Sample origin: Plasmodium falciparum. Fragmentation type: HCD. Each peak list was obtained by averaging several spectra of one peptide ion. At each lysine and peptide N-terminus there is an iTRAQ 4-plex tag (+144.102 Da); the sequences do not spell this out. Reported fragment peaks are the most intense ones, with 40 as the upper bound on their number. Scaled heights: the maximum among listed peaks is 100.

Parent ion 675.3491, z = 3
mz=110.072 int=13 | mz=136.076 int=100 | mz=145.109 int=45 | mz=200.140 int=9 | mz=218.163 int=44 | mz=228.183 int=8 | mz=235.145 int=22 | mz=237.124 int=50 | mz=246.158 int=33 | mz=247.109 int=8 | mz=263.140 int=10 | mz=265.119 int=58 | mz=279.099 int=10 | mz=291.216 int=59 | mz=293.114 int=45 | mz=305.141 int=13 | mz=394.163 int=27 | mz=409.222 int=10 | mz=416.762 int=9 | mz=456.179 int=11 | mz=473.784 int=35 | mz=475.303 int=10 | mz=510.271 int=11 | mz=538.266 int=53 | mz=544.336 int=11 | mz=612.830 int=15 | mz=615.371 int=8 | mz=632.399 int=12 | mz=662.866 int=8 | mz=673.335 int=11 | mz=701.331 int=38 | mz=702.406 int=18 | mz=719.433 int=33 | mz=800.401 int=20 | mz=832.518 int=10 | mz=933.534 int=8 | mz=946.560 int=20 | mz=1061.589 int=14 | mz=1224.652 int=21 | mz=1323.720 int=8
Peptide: TYEYVYDNLSANRK (99%)
Chemical formula: C85[13C]6H138N22[15N]2O28 | Calculated mass: 2023.0254 Da | Order not shown by the fragments: A11-R13
Peak labels: Y immonium (136.076); tag ion (145.109); a1 (218.163); int YV-CO (235.145); b1 (246.158); int YV (263.140); int YE-CO (265.119); int YD (279.099); y1 (291.216); int YE (293.114); b2 (409.222); y6++ (416.762); int YEY (456.179); y7++ (473.784); a3 (510.271); b3 (538.266); y3-NH3 (544.336); y9++ (612.830); y4-NH3 (615.371); y4 (632.399); a4 (673.335); b4 (701.331); y5-NH3 (702.406); y5 (719.433); b5 (800.401); y6 (832.518); y7 (946.560); y8 (1061.589); y9 (1224.652); y10 (1323.720)